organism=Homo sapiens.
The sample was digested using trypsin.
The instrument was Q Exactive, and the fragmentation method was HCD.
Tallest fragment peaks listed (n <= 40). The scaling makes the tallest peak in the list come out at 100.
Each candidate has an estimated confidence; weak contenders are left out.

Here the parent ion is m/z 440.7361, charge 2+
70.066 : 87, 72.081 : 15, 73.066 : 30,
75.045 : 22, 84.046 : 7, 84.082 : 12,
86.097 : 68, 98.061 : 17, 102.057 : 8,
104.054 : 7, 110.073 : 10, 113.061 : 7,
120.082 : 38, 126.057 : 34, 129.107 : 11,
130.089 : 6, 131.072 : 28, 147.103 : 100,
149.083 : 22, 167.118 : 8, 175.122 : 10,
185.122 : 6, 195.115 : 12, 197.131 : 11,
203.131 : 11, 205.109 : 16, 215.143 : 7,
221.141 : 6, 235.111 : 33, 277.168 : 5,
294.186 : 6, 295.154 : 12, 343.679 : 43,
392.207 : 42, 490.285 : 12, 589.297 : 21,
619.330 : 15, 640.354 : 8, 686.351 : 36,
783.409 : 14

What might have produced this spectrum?
  PPPPMWR: 95%

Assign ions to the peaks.
y1 (175.122), y4 (589.297), y4^2+ (295.154), y5 (686.351), y5^2+ (343.679), y6 (783.409), y6^2+ (392.207), b2 (195.115), a2 (167.118), immonium P (70.066), immonium M (104.054)

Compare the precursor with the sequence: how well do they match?
The computed m/z is 440.7285; the error is therefore +17.2 ppm.

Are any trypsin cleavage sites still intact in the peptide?
None were missed.

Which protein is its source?
RNA-binding protein with serine-rich domain 1 (RNPS1, Q15287), residues 258 to 264.

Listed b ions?
b2.